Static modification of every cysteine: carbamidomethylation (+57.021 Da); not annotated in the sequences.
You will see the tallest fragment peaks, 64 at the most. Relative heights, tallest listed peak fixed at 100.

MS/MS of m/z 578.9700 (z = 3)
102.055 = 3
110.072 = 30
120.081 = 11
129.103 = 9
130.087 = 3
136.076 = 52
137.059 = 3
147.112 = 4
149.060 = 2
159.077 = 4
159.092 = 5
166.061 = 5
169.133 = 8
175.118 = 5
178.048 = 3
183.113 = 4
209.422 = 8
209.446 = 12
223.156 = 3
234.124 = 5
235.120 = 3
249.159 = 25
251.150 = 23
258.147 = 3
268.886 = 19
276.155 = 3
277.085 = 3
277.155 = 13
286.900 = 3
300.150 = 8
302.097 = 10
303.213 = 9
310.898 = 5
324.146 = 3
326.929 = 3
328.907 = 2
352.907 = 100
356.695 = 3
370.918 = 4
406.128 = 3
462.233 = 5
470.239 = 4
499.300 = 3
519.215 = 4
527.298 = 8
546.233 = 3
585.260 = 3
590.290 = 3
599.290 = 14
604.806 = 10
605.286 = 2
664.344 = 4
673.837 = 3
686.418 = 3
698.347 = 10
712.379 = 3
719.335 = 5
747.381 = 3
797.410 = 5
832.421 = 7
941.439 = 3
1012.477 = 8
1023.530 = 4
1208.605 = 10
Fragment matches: 136.076 Y immonium | 110.072 H immonium | 249.159 a2 | 599.290 y4 | 277.155 b2 | 604.806 y10(2+) | 1208.605 y10 | 129.103 y1-H2O | 1012.477 y8 | 527.298 b4 | 300.150 y4(2+) | 462.233 y3 | 159.092 W immonium | 147.112 y1 | 1023.530 b9 | 276.155 y2 | 130.087 y1-NH3 | 102.055 E immonium | 712.379 y5 | 356.695 y5(2+) | 499.300 a4 | 258.147 y2-H2O | 941.439 y7
Assignment: YLLHPVANDIHWEK (0.99)
Calculated mass: 1733.8889 Da; Error: -0.4 ppm; Explained intensity: 42%; Backbone bonds with an ion: 9 of 13; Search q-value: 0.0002; Precursor neutral mass: 1733.888 Da; Order taken from the database: Y1-L2, L3-H4, P5-V6, N8-D9
Likely co-fragmented peptide: M[+15.9949]EELYQQVLDGHEK, 3+, precursor 578.94. Ions: 277.085 b2 | 406.128 b3 | 470.239 y4 | 519.215 b4 | 585.260 y5 | 698.347 y6 | 797.410 y7

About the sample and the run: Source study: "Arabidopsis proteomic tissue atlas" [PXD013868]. Organism(s): Arabidopsis thaliana. Sample details: strain: Columbia-0; genotype: wild type. The digestion used trypsin. MS2 spectra: HCD, acquired on Q Exactive HF.